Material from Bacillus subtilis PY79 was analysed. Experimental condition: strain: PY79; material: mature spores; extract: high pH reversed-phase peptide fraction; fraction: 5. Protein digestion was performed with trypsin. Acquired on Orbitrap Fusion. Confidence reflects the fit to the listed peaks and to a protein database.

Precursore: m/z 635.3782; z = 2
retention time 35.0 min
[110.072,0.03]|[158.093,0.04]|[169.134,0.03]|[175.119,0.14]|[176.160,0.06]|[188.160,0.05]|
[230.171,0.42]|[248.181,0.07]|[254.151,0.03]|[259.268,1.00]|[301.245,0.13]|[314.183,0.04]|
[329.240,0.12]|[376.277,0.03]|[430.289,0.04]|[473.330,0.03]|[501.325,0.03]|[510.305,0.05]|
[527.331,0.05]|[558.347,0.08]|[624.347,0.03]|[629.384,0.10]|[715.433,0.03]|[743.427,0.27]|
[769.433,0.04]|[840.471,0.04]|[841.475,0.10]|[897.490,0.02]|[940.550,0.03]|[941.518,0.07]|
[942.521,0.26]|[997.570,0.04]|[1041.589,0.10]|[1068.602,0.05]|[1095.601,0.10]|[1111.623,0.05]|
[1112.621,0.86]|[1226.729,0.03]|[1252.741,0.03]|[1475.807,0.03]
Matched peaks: 175.119 y1, 527.331 y5, 769.433 y8, 941.518 y10, 329.240 b1, 430.289 b2, 501.325 b3, 558.347 b4, 629.384 b5, 743.427 b6, 158.093 y1-NH3, 314.183 y3-NH3, 510.305 y5-NH3, 624.347 y6-NH3, 301.245 a1, 473.330 a3, 715.433 a6, 254.151 int. PVG, 230.171 whole tag
Best candidate: [+229.1629]-VTAGANPVGVR (high)
Modified residues: a TMT 6/10/11-plex tag on the N-terminus | Elemental formula: C52[13C]4H97N16[15N]O16 | Mass error: +1.2 ppm | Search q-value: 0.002 | Neutral mass: 1268.742 Da | Stretches of unproven order: P7-V10